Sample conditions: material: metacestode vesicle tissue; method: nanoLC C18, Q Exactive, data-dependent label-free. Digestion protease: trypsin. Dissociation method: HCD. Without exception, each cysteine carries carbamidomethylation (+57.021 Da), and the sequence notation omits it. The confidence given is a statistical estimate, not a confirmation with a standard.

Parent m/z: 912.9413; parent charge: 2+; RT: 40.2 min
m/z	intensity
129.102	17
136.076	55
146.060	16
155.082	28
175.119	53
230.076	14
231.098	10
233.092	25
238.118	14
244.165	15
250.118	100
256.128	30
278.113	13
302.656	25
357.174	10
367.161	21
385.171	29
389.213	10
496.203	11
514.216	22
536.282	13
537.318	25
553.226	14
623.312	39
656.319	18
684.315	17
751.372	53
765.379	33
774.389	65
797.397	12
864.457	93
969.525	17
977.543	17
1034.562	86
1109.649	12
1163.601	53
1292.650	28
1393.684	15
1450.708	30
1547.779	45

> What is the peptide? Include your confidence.
NYPGTEEGIIQSFVDR
Confidence in the match: 0.99
Next best: nothing close

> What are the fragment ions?
| m/z | ion |
|---|---|
| 136.076 | Y immonium |
| 155.082 | internal PG |
| 175.119 | y(1) |
| 231.098 | internal TE |
| 238.118 | internal PGT-H2O |
| 250.118 | a(2) |
| 256.128 | internal PGT |
| 278.113 | b(2) |
| 385.171 | internal PGTE |
| 389.213 | y(3) |
| 514.216 | internal PGTEE |
| 536.282 | y(4) |
| 623.312 | y(5) |
| 751.372 | y(6) |
| 765.379 | y(14)-H2O^2 |
| 774.389 | y(14)^2 |
| 864.457 | y(7) |
| 977.543 | y(8) |
| 1034.562 | y(9) |
| 1163.601 | y(10) |
| 1292.650 | y(11) |
| 1393.684 | y(12) |
| 1450.708 | y(13) |
| 1547.779 | y(14) |

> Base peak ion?
Peak at m/z 250.118, assigned a(2): the first 2 residues (NY), charge 1+, minus CO.